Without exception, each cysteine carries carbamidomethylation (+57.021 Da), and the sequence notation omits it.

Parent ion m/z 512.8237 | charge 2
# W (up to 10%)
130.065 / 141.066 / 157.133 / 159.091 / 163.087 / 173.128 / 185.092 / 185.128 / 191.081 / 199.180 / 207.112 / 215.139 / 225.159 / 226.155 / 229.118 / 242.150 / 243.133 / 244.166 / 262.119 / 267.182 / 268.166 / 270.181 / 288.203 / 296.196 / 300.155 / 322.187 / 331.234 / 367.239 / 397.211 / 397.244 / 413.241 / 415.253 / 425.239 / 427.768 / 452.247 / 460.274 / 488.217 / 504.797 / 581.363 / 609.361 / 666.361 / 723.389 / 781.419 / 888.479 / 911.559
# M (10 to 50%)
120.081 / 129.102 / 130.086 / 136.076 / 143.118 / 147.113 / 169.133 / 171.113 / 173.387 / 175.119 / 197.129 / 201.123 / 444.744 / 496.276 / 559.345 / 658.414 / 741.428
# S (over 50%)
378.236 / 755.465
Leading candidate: LGVPVVEAIK 0.99
Theoretical neutral mass: 1023.6328 Da
Explained intensity: 65%
Bonds covered: 8 of 9
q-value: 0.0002
Residues the ladder does not order: A8-I9
Peak labels: 147.11 y1 +K, 331.23 y3 +AI, 460.27 y4 +E, 559.35 y5 +V, 658.41 y6 +V, 755.47 y7 +P, 378.24 y7(2+), 427.77 y8(2+) +V, 911.56 y9 +G, 171.11 b2 +LG, 270.18 b3 +V, 367.24 b4 +P, 129.10 y1-18, 130.09 y1-17, 143.12 a2, 157.13 internal AI-28, 169.13 internal VP-28, 185.13 internal AI, 197.13 internal VP, 201.12 internal VE-28, 229.12 internal VE, 296.20 internal VPV, 300.16 internal VEA, 413.24 internal VEAI, 425.24 internal PVVE, 496.28 internal PVVEA, 609.36 internal PVVEAI

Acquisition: Sample details: organism: human gut microbiota; material: fecal microbes (stool). The proteins had been digested by trypsin. Fragmentation: HCD; instrument: Orbitrap Fusion.